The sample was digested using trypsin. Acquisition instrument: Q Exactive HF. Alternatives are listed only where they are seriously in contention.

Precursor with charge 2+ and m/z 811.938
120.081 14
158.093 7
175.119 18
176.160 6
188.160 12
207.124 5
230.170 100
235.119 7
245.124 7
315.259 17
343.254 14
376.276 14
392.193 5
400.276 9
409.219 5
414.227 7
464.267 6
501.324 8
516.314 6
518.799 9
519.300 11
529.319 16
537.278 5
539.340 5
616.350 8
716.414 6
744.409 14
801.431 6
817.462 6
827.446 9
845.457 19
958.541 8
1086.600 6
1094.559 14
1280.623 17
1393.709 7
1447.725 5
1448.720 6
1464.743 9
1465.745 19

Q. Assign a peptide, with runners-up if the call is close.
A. [TMT6plex]-LGESQTLQQFSR 0.99

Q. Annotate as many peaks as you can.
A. y1 +R at 175.119, y3 +FS at 409.219, y4 +Q at 537.278, y9 at 1094.559, y11 +GE at 1280.623, b1 +[TMT6plex]-L at 343.254, b2 +G at 400.276, b3 +E at 529.319, b4 +S at 616.350, b5 +Q at 744.409, b6 +T at 845.457, b7 +L at 958.541, b8 +Q at 1086.600, y1-NH3 at 158.093, y2-NH3 at 245.124, y3-NH3 at 392.193, b6-H2O at 827.446, a1 at 315.259, a3 at 501.324, a5 at 716.414, a6 at 817.462, imm F at 120.081, intact tag at 230.170